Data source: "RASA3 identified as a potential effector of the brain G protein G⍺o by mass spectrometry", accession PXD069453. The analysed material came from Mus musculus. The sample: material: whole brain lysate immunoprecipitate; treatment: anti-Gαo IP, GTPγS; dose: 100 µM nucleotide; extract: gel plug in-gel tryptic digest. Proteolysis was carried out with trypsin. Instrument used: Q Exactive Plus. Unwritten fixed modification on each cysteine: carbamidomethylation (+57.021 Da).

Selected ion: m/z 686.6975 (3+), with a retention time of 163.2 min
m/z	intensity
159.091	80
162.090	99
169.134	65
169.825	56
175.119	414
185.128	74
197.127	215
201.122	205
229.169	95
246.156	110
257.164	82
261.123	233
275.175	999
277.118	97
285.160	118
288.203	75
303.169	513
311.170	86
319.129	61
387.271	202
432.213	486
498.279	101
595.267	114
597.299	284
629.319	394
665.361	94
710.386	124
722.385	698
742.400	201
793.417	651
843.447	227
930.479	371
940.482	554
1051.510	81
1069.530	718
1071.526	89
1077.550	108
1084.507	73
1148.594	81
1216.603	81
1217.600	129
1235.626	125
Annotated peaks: {"y1+": 175.119, "y4+": 498.279, "y5+": 629.319, "y6+": 742.400, "y7+": 843.447, "y8+": 930.479, "y9+": 1077.550, "y10+": 1148.594, "y11+": 1235.626, "b2+": 197.127, "b3+": 311.170, "b6+": 597.299, "b7+": 710.386, "y11-H2O+": 1217.600, "y13-H2O++": 722.385, "a2+": 169.134}
Peptide matches:
#1 (+26)-LGNTQGIISAFSTIMSVHR [85%]
PTMs: an acetaldehyde adduct on the N-terminus
Matched intensity: 37%
Bonds covered: 13 of 18
Protein match: ATP synthase peripheral stalk subunit OSCP, mitochondrial (Atp5po, Q9DB20)
Residues: 118-136
Precursor neutral mass: 2057.071 Da